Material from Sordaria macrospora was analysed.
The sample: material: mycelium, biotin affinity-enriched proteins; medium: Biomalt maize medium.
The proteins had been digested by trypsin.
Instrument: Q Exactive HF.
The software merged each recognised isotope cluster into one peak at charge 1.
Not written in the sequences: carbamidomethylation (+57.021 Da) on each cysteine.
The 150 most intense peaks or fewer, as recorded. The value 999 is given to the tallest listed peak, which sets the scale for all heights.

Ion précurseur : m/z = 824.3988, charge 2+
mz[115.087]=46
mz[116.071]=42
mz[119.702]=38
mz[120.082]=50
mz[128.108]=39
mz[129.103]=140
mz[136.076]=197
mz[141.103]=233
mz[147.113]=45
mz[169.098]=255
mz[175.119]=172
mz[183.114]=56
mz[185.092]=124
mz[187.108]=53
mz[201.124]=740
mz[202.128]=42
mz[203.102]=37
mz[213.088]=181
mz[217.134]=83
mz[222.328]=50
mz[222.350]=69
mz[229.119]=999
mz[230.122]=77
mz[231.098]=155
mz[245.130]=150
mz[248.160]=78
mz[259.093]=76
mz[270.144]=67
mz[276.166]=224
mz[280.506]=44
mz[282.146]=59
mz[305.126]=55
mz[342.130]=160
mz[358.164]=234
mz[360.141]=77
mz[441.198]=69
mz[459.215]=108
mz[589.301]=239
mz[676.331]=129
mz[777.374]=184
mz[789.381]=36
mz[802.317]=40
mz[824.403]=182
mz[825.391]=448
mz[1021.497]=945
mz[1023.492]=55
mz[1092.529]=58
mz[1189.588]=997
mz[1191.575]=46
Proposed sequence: VEETPAPFTSPSETR [99%]
Molecular formula: C71H110N18O27 | Monoisotopic mass: 1646.7788 Da | Error: +2.6 ppm | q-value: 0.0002 | Observed mass: 1646.783 Da | Order taken from the database: V1-E2, P7-F8, P11-E13
Explained peaks: 120.082 -> F immonium, 141.103 -> int PA-CO, 169.098 -> int PA, 175.119 -> y1, 185.092 -> int SP, 201.124 -> a2, 202.128 -> a2 isotope, 203.102 -> int ET-CO, 213.088 -> int ET-H2O, 217.134 -> int PF-CO, 229.119 -> b2, 230.122 -> b2 isotope, 231.098 -> int ET, 245.130 -> int PF, 259.093 -> int EE, 270.144 -> int TPA, 276.166 -> y2, 342.130 -> int EET-H2O, 358.164 -> b3, 360.141 -> int EET, 441.198 -> b4-H2O, 459.215 -> b4, 589.301 -> y5, 676.331 -> y6, 777.374 -> y7, 824.403 -> parent^2, 1021.497 -> y9, 1092.529 -> y10, 1189.588 -> y11